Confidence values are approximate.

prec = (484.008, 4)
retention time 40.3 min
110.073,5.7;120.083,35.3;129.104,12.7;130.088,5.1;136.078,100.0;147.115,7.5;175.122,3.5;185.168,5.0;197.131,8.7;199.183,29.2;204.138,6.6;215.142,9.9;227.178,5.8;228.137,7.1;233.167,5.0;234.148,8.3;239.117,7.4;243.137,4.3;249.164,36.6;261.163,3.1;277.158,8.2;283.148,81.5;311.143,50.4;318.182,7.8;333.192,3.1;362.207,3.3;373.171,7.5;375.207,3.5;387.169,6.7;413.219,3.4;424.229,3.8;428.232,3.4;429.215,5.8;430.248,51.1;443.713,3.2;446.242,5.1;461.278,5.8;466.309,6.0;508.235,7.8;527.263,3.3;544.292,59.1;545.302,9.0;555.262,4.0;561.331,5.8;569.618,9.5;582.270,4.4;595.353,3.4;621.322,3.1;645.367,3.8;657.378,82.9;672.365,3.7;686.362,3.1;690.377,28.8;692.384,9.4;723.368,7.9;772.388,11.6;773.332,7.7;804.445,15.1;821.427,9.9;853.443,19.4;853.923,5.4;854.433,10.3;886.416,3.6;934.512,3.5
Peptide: LIYGDKDGHIEFVQNGK [secure]
Chemical formula: C87H133N23O27
Share of listed intensity explained: 39%
Bonds covered: 10 of 16
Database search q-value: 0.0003
Order not shown by the fragments: G4-D5, K6-H9, F12-V13
Fragment annotation: 136.078 imm Y, 544.292 b5-H2O, 120.083 imm F, 199.183 a2, 129.104 y1-H2O, 772.388 y14^2+, 821.427 y7, 569.618 y15^3+, 692.384 y6, 318.182 y3, 147.115 y1, 204.138 y2, 227.178 b2, 429.215 y4-NH3, 110.073 imm H, 853.923 y15^2+, 130.088 y1-NH3, 446.242 y4, 934.512 y8, 375.207 internal FVQ, 428.232 y4-H2O, 686.362 y12^2+, 621.322 b11^2+

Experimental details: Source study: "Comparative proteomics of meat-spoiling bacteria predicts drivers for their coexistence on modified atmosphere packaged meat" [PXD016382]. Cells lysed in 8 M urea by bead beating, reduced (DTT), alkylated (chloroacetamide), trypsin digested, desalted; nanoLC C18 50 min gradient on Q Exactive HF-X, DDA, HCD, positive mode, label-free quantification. Recorded for this sample: material: bacterial cells; medium: meat simulation medium; time: exponential growth phase. The digest was prepared with trypsin. Spectra were recorded on Q Exactive HF-X using HCD fragmentation.